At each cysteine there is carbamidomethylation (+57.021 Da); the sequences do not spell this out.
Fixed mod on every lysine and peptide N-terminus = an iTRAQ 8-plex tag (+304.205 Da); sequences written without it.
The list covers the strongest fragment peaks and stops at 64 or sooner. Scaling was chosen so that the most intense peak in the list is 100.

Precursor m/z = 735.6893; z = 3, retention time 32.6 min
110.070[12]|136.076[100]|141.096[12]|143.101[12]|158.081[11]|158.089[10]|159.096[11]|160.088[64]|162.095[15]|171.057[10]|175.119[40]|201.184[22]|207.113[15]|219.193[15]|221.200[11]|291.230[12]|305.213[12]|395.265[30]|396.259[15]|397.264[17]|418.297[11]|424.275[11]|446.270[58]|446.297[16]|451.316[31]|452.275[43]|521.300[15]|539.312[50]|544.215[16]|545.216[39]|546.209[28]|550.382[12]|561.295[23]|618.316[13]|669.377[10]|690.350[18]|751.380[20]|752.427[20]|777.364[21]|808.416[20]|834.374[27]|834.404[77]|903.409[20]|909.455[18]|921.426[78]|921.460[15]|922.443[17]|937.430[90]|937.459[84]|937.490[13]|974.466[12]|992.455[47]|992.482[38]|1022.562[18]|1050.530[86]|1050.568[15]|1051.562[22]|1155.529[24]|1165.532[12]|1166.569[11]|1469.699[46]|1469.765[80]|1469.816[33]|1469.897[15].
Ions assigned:
y1 +R: 175.119
y4 +GTL: 446.270
y5 +D: 561.295
y6 +E: 690.350
y7 +S: 777.364
y8 +G: 834.404
y9 +S: 921.426
y10 +A: 992.455
y11 +Y: 1155.529
b1 +F: 452.275
b2 +S: 539.312
b4 +PD: 751.380
b5 +G: 808.416
b6 +E: 937.459
b7 +L: 1050.530
y1-NH3: 158.089
y9-H2O: 903.409
y10-H2O: 974.466
b2-H2O: 521.300
a6: 909.455
Y immonium: 136.076
whole tag: 305.213
Peptide call: FSPDGELYASGSEDGTLR (confidence 99%)
Mods: only the fixed ones | Theoretical neutral mass: 2204.0540 Da | Intensity explained: 48% | Backbone bonds with an ion: 14 of 17 | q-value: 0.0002 | Neutral mass: 2204.046 Da | Order taken from the database: P3-D4, G15-L17

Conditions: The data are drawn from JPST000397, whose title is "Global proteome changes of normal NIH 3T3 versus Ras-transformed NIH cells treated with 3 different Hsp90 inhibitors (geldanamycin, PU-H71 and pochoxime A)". The sample is from Mus musculus. Recorded for this sample: material: cultured fibroblast cells; time: 24 h treatment; medium: DMEM with 10% fetal bovine serum; mixed in run: normal NIH-3T3 and Ras-transformed NIH-3T3 cells treated with vehicle (DMSO), geldanamycin, PU-H71 or pochoxime A. The protein sample was treated with trypsin for digestion. Instrument: TripleTOF 5600.